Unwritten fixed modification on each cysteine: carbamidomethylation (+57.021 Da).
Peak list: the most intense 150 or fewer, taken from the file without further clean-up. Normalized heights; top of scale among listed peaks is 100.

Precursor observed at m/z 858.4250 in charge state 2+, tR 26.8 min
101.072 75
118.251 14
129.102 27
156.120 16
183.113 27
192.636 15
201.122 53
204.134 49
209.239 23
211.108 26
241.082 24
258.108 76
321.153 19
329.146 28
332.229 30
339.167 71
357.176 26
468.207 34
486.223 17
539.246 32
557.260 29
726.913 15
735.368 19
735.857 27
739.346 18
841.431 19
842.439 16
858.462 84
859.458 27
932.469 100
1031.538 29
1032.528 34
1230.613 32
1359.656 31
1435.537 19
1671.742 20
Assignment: EVQEAQVNEEEVKGK
Probability correct: 0.99
Precursor error: -1.1 ppm | Species: Homo sapiens | Precursor neutral mass: 1714.835 Da | Residues whose order the peaks leave open: E1-Q3, N8-V12, G14-K15
Peak identities:
204.134  y2
332.229  y3
932.469  y8
1031.538  y9
1230.613  y11
1359.656  y12
357.176  b3
486.223  b4
557.260  b5
129.102  y1-H2O
735.368  y13-H2O^2+
735.857  y13-NH3^2+
211.108  b2-H2O
339.167  b3-H2O
468.207  b4-H2O
539.246  b5-H2O
201.122  a2
258.108  internal QE
329.146  internal QEA
101.072  immonium Q

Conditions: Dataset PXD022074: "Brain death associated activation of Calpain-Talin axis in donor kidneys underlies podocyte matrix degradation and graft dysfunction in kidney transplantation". Sample origin: Homo sapiens. Experimental condition: run type: fraction series; material: kidney cortex biopsy, pooled; fraction: gel slice 13. Cleavage enzyme: trypsin. Instrument | Q Exactive HF.